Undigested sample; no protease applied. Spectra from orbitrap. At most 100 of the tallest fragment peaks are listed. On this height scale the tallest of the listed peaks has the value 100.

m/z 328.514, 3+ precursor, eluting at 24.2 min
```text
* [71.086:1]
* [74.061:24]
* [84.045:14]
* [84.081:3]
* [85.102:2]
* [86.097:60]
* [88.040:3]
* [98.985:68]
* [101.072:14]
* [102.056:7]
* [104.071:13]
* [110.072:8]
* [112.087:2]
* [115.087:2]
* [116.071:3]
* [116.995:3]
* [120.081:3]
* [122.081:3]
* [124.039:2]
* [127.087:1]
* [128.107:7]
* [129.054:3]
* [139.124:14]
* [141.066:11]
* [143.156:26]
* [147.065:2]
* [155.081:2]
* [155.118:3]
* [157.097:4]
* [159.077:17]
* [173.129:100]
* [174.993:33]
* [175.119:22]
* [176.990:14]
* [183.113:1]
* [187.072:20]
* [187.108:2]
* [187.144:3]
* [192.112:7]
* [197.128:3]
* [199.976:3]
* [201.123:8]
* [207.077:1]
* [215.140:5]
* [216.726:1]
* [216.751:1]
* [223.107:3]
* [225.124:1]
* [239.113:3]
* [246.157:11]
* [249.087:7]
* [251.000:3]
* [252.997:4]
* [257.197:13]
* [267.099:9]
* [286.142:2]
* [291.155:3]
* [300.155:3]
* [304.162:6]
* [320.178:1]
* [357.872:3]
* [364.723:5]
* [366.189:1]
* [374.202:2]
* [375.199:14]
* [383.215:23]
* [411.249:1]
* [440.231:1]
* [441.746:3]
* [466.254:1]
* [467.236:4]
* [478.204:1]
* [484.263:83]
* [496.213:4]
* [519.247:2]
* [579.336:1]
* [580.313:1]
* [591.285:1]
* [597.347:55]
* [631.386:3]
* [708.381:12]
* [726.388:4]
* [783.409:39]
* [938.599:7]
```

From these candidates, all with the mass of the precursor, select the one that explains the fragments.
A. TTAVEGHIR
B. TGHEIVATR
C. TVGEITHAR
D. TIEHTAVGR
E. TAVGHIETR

It is C, TVGEITHAR. Ion matches (b and y): 2 for A, 4 for B, 10 for C, 3 for D and 4 for E.

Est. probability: 0.99
What each peak is:
74.06 a(1)
84.05 Imm-E-H2O
86.10 Imm-L/I
102.06 Imm-E
110.07 Imm-H
112.09 Imm-R-NH3
157.10 int VG
159.08 int GE-CO
173.13 a(2)
175.12 y(1)
183.11 b(2)-H2O
187.07 int GE
187.14 int IT-CO
192.11 y(3)++
197.13 int IT-H2O
201.12 b(2)
215.14 int IT
239.11 int TH
246.16 y(2)
286.14 int VGE
300.16 int GEI
366.19 y(3)-NH3
383.22 y(3)
441.75 y(8)++
466.25 y(4)-H2O
467.24 y(4)-NH3
484.26 y(4)
579.34 y(5)-H2O
580.31 y(5)-NH3
597.35 y(5)
708.38 y(6)-H2O
726.39 y(6)
783.41 y(7)